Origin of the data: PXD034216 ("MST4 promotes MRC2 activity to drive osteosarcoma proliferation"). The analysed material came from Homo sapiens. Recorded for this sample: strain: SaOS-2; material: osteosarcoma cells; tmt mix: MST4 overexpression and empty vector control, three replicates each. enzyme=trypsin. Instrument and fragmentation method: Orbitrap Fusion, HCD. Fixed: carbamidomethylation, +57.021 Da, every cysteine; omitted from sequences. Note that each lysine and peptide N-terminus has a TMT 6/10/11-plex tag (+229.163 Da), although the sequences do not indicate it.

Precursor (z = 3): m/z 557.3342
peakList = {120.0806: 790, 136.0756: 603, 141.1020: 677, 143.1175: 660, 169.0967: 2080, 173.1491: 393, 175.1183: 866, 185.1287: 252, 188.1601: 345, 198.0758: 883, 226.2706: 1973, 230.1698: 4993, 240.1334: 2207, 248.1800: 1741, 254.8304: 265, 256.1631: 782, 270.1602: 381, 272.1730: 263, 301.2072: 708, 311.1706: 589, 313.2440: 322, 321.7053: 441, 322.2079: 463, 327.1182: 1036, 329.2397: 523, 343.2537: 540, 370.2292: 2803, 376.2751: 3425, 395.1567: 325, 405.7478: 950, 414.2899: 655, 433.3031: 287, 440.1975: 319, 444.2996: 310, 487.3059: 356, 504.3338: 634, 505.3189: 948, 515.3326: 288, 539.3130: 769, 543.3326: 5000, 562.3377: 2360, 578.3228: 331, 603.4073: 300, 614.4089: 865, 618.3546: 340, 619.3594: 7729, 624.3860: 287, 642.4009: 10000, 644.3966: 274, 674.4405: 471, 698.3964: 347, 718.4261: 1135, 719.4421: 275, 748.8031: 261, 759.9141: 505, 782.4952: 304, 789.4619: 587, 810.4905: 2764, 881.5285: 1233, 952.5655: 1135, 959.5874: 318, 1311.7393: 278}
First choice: ALEVPAAAVGGEK (0.99)
Modifications: only the fixed ones; Elemental formula: C69[13C]8H130N16[15N]2O22; Calculated mass: 1668.9816 Da; Mass error: -0.5 ppm; Explained intensity: 68%; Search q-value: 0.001; Protein match: Lethal(2) giant larvae protein homolog 1 (LLGL1, Q15334); Protein's organism: Homo sapiens; Neutral mass: 1668.981 Da; Specificity: one end was not made by the enzyme; Stretches of unproven order: P5-A6
Assigned peaks: [(141.1020, "int PA-28"), (169.0967, "int PA"), (230.1698, "intact tag"), (240.1334, "int PAA"), (301.2072, "b1"), (311.1706, "int PAAA"), (376.2751, "y1"), (414.2899, "b2"), (487.3059, "y2-18"), (505.3189, "y2"), (515.3326, "a3"), (543.3326, "b3"), (562.3377, "y3"), (614.4089, "a4"), (619.3594, "y4"), (624.3860, "b4-18"), (642.4009, "b4"), (718.4261, "y5"), (782.4952, "a6"), (789.4619, "y6"), (810.4905, "b6"), (881.5285, "b7"), (952.5655, "b8")]